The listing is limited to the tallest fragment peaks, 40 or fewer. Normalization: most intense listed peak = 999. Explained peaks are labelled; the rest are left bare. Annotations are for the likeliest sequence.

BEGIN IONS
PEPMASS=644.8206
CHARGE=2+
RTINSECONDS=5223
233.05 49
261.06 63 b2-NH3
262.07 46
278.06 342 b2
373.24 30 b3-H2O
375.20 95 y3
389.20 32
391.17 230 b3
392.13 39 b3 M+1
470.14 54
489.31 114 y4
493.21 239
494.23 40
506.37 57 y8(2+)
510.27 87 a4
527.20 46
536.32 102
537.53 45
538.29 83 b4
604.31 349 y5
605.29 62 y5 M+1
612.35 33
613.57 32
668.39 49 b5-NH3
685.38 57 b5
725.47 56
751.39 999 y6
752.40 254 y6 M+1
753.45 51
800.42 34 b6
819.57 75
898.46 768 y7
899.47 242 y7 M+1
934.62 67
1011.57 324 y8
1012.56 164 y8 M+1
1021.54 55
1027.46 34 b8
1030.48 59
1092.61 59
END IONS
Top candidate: YNLFFDNISR
Assignment confidence: 0.99
Modifications: none
Theoretical neutral mass: 1287.6248 Da
Matched intensity: 80%
Backbone bonds with an ion: 7 of 9
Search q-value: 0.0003
Species: Mesomycoplasma hyopneumoniae
Measured neutral mass: 1287.627 Da

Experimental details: The study's record names Mesomycoplasma hyopneumoniae 232 and Mycoplasma feriruminatoris. Washed cell pellets lysed in urea or SDS (FASP) buffer, reduced, alkylated, digested with Lys-C then trypsin, C18 desalted; nanoLC C18 120 min gradient on LTQ-Orbitrap Velos Pro, positive DDA top-20 CID. The sample: strain: 232; material: cells; medium: Hayflick medium without glucose with 0.5% sodium pyruvate; time: 48 h growth. Digested with trypsin. Fragmentation by CID; spectra measured on LTQ Orbitrap Velos. Expect fragment mass errors of up to 0.5 m/z.